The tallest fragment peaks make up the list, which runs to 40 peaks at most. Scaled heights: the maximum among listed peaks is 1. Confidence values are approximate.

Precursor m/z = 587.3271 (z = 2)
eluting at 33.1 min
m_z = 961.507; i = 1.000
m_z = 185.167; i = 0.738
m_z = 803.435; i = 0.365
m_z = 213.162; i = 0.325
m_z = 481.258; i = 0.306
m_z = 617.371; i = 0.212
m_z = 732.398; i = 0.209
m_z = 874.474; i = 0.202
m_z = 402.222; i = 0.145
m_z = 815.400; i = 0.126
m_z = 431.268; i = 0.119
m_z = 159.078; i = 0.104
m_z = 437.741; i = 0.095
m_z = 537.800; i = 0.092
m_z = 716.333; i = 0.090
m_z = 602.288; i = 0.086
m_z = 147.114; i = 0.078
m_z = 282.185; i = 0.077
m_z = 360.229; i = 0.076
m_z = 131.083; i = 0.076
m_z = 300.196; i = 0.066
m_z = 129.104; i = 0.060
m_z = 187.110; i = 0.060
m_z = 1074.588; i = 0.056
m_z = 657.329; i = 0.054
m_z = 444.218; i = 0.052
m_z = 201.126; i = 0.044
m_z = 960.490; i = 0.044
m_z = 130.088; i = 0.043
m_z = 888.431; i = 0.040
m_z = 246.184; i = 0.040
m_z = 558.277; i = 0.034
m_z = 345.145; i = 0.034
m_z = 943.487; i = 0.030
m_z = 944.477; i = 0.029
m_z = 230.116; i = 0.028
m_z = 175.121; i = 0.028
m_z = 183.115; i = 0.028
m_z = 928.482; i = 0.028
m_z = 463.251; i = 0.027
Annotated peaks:
147.114: y(1)
246.184: y(2)
360.229: y(3)
431.268: y(4)
617.371: y(5)
732.398: y(6)
803.435: y(7)
402.222: y(7)++
874.474: y(8)
437.741: y(8)++
961.507: y(9)
481.258: y(9)++
1074.588: y(10)
537.800: y(10)++
213.162: b(2)
300.196: b(3)
928.482: b(9)
129.104: y(1)-H2O
130.088: y(1)-NH3
944.477: y(9)-NH3
282.185: b(3)-H2O
185.167: a(2)
131.083: int(SA-CO)
159.078: int(SA)
183.115: int(LS-H2O)
201.126: int(LS)
230.116: int(SAA)
345.145: int(SAAD)
444.218: int(AADK[Carboxymethyl])
Likeliest peptide: VLSAADK[Carboxymethyl]ANVK
Assignment confidence: leaning
Observed mass: 1172.640 Da

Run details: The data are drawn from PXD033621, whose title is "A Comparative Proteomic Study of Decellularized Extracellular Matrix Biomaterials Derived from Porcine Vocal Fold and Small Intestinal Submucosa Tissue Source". This one is from Sus scrofa. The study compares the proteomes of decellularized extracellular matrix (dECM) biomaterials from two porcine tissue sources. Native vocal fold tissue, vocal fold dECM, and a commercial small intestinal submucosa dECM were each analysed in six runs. The peptides result from digestion with trypsin. Analysis was carried out on Orbitrap Fusion.